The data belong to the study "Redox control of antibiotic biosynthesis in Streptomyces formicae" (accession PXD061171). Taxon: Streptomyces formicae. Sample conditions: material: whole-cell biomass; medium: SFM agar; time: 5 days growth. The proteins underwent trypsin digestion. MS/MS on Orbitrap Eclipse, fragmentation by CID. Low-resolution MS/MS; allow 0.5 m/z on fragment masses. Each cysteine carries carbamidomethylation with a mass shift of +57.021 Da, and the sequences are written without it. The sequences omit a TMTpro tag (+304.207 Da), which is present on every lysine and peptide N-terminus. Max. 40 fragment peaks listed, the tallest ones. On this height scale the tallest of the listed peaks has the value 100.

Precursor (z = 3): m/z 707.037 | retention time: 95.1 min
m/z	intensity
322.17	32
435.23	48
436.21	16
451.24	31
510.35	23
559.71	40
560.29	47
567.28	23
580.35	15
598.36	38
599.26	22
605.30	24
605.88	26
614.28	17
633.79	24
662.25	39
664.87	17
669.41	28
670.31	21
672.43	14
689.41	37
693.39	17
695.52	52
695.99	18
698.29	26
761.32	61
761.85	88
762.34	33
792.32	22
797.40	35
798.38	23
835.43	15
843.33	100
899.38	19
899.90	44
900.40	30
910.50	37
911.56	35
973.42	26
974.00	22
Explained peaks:
mz,ion
322.17,y2
435.23,y3
598.36,y4
669.41,y5
797.40,y6
910.50,y7
614.28,y10²⁺
567.28,b2
792.32,b4
662.25,b9²⁺
761.85,b11²⁺
843.33,b12²⁺
899.90,b13²⁺
973.42,b14²⁺
580.35,y4-H2O
436.21,y3 13C
798.38,y6 13C
Likeliest peptide: DFPQTGCVIQAYLFR (99%)
Matched intensity: 49% | Stretches of unproven order: D1-F2, P3-Q4, G6-V8